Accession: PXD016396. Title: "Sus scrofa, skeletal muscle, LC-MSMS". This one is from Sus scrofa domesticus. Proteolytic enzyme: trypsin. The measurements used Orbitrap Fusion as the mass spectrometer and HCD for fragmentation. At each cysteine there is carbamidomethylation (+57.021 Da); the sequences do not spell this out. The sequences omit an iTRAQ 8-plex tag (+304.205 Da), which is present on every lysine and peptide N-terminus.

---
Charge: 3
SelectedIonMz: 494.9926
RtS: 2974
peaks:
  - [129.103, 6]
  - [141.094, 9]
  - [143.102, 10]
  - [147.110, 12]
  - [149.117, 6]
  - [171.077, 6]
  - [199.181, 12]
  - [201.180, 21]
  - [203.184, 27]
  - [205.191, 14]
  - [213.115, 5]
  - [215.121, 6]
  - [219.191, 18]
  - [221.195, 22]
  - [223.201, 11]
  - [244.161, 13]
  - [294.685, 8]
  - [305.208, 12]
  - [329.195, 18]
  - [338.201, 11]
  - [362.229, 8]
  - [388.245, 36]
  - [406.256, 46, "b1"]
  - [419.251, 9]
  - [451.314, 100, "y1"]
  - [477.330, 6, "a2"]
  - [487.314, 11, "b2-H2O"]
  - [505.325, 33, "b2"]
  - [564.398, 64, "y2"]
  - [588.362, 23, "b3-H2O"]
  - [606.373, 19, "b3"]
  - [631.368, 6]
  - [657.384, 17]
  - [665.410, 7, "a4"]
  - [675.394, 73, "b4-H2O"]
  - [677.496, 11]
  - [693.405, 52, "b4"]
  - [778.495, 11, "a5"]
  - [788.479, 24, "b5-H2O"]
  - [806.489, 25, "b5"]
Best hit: TVTSLIIK
ID confidence: 0.99
Modified residues: only the fixed ones; Chemical formula: C54[13C]14H123N15[15N]2O18; Share of listed intensity explained: 60%; Backbone bonds with an ion: 7 of 7; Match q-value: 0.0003; Residues the ladder does not order: none